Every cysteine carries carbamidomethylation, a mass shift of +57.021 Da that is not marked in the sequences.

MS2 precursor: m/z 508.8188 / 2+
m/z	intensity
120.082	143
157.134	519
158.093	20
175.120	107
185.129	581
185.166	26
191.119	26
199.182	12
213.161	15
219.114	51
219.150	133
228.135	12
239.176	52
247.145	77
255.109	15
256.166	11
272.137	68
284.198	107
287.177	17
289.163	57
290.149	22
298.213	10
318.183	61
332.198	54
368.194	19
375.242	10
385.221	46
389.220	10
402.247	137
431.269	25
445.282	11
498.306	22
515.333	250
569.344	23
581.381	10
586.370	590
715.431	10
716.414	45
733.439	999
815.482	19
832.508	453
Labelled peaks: 175.120 is y1 +R, 289.163 is y2 +N, 402.247 is y3 +L, 515.333 is y4 +L, 586.370 is y5 +A, 733.439 is y6 +F, 832.508 is y7 +V, 185.129 is b2 +AL, 284.198 is b3 +V, 431.269 is b4 +F, 158.093 is y1-NH3, 272.137 is y2-NH3, 385.221 is y3-NH3, 498.306 is y4-NH3, 569.344 is y5-NH3, 716.414 is y6-NH3, 815.482 is y7-NH3, 157.134 is a2, 185.166 is internal LV-CO, 191.119 is internal FA-CO, 213.161 is internal LV, 219.114 is internal FA, 219.150 is internal VF-CO, 228.135 is internal LN, 247.145 is internal VF, 298.213 is internal ALL, 318.183 is internal VFA, 332.198 is internal FAL, 445.282 is internal FALL, 120.082 is Imm-F
Ranked matches:
1. ALVFALLNR: confident, 99%
Calculated mass: 1015.6179 Da
Backbone bonds with an ion: 7 of 8
Residues whose order the peaks leave open: A1-L2

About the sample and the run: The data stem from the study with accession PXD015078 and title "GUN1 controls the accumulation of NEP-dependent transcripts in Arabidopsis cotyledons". Species of origin: Arabidopsis thaliana. Sample details: strain: Col-0; genotype: wild type; material: seedlings (cotyledons); treatment: lincomycin; time: 6 days after sowing; extract: soluble protein fraction. Digestion of the proteins employed trypsin. Run on Q Exactive.